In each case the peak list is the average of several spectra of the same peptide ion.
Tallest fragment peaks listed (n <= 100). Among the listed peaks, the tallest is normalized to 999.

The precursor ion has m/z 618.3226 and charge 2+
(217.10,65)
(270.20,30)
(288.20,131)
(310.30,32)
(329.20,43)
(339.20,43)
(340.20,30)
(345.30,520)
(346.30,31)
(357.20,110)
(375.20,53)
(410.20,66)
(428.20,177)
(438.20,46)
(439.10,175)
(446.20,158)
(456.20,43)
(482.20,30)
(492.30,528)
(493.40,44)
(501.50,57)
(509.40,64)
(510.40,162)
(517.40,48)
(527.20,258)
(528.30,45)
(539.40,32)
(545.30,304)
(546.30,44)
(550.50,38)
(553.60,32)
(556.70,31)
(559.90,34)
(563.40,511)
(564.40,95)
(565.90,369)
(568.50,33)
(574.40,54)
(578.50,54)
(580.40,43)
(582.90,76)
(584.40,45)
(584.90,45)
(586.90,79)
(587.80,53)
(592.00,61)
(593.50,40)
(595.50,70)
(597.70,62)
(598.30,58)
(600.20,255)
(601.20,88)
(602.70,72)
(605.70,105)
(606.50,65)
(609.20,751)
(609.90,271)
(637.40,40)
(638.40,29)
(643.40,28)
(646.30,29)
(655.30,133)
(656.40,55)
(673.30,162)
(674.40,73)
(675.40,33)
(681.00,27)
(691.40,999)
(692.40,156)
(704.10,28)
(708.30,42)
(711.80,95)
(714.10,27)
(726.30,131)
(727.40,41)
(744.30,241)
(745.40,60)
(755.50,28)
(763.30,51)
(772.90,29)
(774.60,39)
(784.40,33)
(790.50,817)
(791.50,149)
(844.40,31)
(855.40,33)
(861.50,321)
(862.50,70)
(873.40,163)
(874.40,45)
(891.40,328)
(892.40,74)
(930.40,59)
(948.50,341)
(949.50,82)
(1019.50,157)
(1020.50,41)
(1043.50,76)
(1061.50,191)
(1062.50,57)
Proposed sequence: TDASAVQAFGLR, confident
Mods: none
Formula: C53H86N16O18
Calculated monoisotopic mass: 1234.6306 Da
Intensity explained: 70%
Backbone bonds with an ion: 9 of 11
From protein: Small ribosomal subunit protein eS24A (rps2401, O13784)
Location: 50-61
Protein's organism: Schizosaccharomyces pombe
Peak labels: 345.30 [y3], 492.30 [y4], 563.40 [y5], 691.40 [y6], 790.50 [y7], 861.50 [y8], 948.50 [y9], 1019.50 [y10], 510.40 [y10++], 217.10 [b2], 375.20 [b4], 446.20 [b5], 545.30 [b6], 673.30 [b7], 744.30 [b8], 891.40 [b9], 1061.50 [b11], 357.20 [b4-H2O], 428.20 [b5-H2O], 527.20 [b6-H2O], 655.30 [b7-H2O], 726.30 [b8-H2O], 873.40 [b9-H2O], 930.40 [b10-H2O], 1043.50 [b11-H2O], 288.20 [y2 or b3], 609.20 [prec-H2O++], 493.40 [y4 isotope], 528.30 [b6-H2O isotope], 564.40 [y5 isotope], 656.40 [b7-H2O isotope], 692.40 [y6 isotope], 745.40 [b8 isotope], 791.50 [y7 isotope], 862.50 [y8 isotope], 892.40 [b9 isotope], 949.50 [y9 isotope], 1020.50 [y10 isotope], 1062.50 [b11 isotope]

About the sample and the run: The sample derives from Schizosaccharomyces pombe. Fragmentation was done with CID. Low-resolution MS/MS; allow 0.5 m/z on fragment masses.